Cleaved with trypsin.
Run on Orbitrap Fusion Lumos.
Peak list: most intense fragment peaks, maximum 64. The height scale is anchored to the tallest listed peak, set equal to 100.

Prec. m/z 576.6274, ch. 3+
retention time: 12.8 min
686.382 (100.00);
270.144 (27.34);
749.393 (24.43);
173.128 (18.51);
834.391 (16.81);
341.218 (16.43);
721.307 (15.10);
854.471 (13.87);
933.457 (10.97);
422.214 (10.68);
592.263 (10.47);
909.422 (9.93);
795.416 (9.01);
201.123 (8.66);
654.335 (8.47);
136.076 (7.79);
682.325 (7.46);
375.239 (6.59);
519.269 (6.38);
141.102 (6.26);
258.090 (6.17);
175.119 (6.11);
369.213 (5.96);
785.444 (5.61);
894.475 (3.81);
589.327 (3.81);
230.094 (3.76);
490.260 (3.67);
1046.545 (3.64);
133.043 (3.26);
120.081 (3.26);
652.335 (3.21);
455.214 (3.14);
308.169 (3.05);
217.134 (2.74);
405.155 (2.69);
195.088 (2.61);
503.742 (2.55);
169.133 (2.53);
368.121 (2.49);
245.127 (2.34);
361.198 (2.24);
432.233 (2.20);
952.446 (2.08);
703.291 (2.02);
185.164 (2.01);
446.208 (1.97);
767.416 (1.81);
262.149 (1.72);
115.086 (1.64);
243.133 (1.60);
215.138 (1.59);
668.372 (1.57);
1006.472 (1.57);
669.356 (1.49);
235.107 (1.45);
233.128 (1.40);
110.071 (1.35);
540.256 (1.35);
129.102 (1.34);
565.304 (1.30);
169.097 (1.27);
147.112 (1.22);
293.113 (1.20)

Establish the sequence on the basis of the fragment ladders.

The precursor appears at m/z 576.6274 with charge 3+; its neutral mass is 1726.860 Da.

y fragments, read from the C-terminus, starting with one water and one proton (19.018):
y1 175.119: +156.101 = R
y2 361.198: +186.079 = W
y3 432.233: +71.035 = A
y4 592.263: +160.030 = C(+57.02)
y5 721.307: +129.044 = E
y6 834.391: +113.084 = L/I
y7 933.457: +99.066 = V
y8 1046.545: +113.088 = L/I
MH+ - last y ion: 681.32 = residues left unassigned

Series: b; read from: N-terminus; start: a proton (1.007):
b2 195.088: +194.081 = a gap consistent with G + H
b3 308.169: +113.081 = L/I
b4 422.214: +114.045 = N
b5 519.269: +97.055 = P
b6 682.325: +163.056 = Y
b7 795.416: +113.091 = L/I
b8 894.475: +99.059 = V

These singly charged ions give only part of the sequence: (194.081 Da)LNPYLVLEC(cam)AWR. Each L may be isoleucine.

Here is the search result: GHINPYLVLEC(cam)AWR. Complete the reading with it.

GH weighs 194.080, for the gap of 194.081.
Peptide mass: 1726.861 Da (calculated).

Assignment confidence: 99%
Labelled peaks: imm H 110.071, imm C(cam) 133.043, imm Y 136.076, y1 175.119, b2 195.088, b3 308.169, y2 361.198, b4 422.214, y3 432.233, b5 519.269, y4 592.263, a6 654.335, b6 682.325, y5-H2O 703.291, y5 721.307, a7 767.416, b7 795.416, y6 834.391, b8 894.475, y7 933.457, y8 1046.545